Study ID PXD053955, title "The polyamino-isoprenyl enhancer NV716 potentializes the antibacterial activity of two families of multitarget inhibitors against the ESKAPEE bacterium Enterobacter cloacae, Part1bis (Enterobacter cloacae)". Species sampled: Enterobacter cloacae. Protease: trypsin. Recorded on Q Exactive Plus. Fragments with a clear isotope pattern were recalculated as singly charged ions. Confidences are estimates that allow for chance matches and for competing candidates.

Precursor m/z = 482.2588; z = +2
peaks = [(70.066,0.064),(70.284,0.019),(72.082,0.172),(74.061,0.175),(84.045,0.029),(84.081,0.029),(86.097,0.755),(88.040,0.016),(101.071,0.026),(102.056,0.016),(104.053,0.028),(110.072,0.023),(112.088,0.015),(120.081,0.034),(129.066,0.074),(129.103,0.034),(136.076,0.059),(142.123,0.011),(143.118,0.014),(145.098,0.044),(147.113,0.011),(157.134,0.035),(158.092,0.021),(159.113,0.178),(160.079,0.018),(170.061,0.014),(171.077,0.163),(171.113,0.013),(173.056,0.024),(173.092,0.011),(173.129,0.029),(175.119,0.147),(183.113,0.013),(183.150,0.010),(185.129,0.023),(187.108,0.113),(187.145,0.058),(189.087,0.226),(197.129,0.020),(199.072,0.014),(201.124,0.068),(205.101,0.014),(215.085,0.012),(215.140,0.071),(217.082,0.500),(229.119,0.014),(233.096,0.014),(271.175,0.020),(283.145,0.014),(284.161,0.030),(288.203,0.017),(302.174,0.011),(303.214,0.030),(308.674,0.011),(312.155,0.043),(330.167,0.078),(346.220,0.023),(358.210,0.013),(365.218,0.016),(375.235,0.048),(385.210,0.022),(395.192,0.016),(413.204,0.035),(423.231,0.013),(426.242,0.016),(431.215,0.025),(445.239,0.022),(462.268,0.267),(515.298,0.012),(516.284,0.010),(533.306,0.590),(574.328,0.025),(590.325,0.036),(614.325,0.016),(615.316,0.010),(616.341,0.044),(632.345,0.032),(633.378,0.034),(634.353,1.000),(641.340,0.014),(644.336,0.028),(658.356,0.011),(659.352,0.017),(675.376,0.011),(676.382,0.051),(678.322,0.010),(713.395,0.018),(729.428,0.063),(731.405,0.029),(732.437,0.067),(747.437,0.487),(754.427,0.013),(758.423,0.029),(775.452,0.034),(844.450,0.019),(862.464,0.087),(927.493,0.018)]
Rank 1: TDLTASSLR
Confidence: high, 99%
Modified residues: none; Formula: C39H70N12O16; Calculated mass: 962.5033 Da; Share of listed intensity explained: 72%; Bond coverage: 8 of 8; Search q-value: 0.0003; Observed mass: 962.503 Da; Stretches of unproven order: none
Fragment assignments: 74.061 (a1); 86.097 (imm L/I); 88.040 (imm D); 112.088 (imm R-NH3); 145.098 (internal-TA-CO); 158.092 (y1-NH3); 173.092 (internal-TA); 173.129 (internal-SL-CO); 175.119 (y1); 183.113 (internal-SL-H2O); 187.145 (internal-LT-CO); 189.087 (a2); 197.129 (internal-LT-H2O); 199.072 (b2-H2O); 201.124 (internal-SL); 215.140 (internal-LT); 217.082 (b2); 229.119 (internal-DL); 271.175 (y2-NH3); 288.203 (y2); 302.174 (a3); 308.674 (y6-H2O^2+); 312.155 (b3-H2O); 330.167 (b3); 358.210 (y3-NH3); 365.218 (y7-H2O^2+); 375.235 (y3); 413.204 (b4-H2O); 431.215 (b4); 445.239 (y4-NH3); 462.268 (y4); 515.298 (y5-H2O); 516.284 (y5-NH3); 533.306 (y5); 616.341 (y6-H2O); 634.353 (y6); 729.428 (y7-H2O); 747.437 (y7); 844.450 (y8-H2O); 862.464 (y8)